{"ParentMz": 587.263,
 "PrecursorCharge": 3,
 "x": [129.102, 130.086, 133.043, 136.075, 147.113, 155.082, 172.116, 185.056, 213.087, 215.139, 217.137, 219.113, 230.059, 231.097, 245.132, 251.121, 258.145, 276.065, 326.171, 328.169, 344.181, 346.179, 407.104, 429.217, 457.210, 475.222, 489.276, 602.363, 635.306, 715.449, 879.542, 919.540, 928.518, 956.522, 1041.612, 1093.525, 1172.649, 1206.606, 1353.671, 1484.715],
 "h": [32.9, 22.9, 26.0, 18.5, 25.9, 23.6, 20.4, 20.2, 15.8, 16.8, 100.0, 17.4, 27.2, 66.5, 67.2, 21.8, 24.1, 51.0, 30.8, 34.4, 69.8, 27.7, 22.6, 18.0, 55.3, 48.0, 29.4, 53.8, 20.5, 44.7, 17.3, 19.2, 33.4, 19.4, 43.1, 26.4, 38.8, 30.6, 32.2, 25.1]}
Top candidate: C(cam)DMFLDNTKDMIEK [very likely, 90%]
Modifications: carbamidomethylation on C1
Formula: C73H118N18O26S3
Theoretical neutral mass: 1758.7627 Da
From protein: Glutathione transferase (NEMVEDRAFT_v1g192646, A7SR87)
Position in protein: 92-105
Precursor neutral mass: 1758.767 Da
Residues the ladder does not order: C1-D2, D6-K9, D10-E13
Assigned peaks: 276.065 = b2; 129.102 = y1-H2O; 1353.671 = y11; 1206.606 = y10; 1093.525 = y9; 133.043 = a1; 147.113 = y1; 1484.715 = y12; 258.145 = y2-H2O; 130.086 = y1-NH3; 407.104 = b3; 635.306 = y5

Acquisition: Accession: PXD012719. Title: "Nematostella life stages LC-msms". Biological source: Nematostella vectensis. Enzyme: trypsin. The instrument in this experiment was Q Exactive. Note that fragments of known charge are reported as if singly charged.